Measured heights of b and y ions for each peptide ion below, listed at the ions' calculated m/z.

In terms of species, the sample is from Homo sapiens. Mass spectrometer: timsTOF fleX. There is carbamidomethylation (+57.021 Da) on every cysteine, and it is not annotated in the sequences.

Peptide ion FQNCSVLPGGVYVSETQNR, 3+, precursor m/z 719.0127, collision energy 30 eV
647.311   29 y5
653.823   46 y12^2
710.365   100 y13^2
734.343   75 y6
736.308   44 b6
833.411   23 y7
849.392   13 b7
996.474   37 y8
1159.556   30 b11
1209.586   6 y11
1306.639   8 y12

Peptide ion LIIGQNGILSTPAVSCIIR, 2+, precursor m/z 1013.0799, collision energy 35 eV
561.318   100 y4
915.508   16 y8
922.572   50 b9
1103.588   64 y10
1110.652   16 b11
1216.672   79 y11

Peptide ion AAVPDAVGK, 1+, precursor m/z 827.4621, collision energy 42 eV
374.240   100 y4
489.267   72 y5
525.267   45 b6
586.320   65 y6
624.335   65 b7
756.425   34 y8

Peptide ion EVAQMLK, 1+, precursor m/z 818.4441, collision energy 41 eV
229.118   98 b2
300.155   58 b3
391.237   98 y3
428.214   79 b4
519.296   100 y4
559.254   67 b5
590.333   41 y5
672.339   71 b6
689.401   45 y6

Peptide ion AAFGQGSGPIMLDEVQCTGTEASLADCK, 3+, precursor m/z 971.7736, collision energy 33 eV
307.143   48 y2
422.170   63 y3
475.230   30 b5
493.208   100 y4
532.251   60 b6
576.764   27 y11^2
606.292   30 y5
619.283   30 b7
656.779   66 y12^2
676.305   9 b8
693.324   48 y6
720.808   8 y13^2
764.361   56 y7
886.442   22 b10
892.377   58 y16^2
893.403   68 y8
994.451   48 y9
1014.440   43 y18^2
1017.482   43 b11
1051.472   35 y10
1119.508   44 y20^2
1130.566   18 b12
1148.019   70 y21^2
1152.520   23 y11
1191.535   46 y22^2
1220.045   58 y23^2
1312.551   44 y12
1312.585   7 y25^2
1374.636   32 b14
1440.609   21 y13
1473.704   48 b15

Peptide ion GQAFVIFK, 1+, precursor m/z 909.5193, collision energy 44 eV
404.193   10 b4
407.265   65 y3
503.261   100 b5
506.334   62 y4
616.345   42 b6
653.402   47 y5
724.439   31 y6
763.414   41 b7

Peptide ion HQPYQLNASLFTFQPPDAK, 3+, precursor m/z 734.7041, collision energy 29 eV
264.145   24 y5^2
266.125   9 b2
333.177   12 y3
384.195   1 b6^2
401.708   21 y7^2
430.230   18 y4
441.217   22 b7^2
452.232   16 y8^2
476.735   18 b8^2
520.251   20 b9^2
525.766   16 y9^2
526.241   9 b4
527.282   100 y5
576.793   15 b10^2
582.308   15 y10^2
625.824   15 y11^2
650.328   12 b11^2
654.299   23 b5
655.341   42 y6
700.852   19 b12^2
718.364   13 y13^2
767.383   20 b6
774.386   8 b13^2
774.906   8 y14^2
802.409   63 y7
838.415   12 b14^2
838.936   20 y15^2
881.426   25 b7
903.457   46 y8
952.464   18 b8
968.994   8 y17^2
1039.496   8 b9
1050.526   29 y9
1152.580   25 b10
1163.609   11 y10
1250.642   20 y11
1299.648   9 b11
1321.679   7 y12
1400.696   4 b12
1435.722   8 y13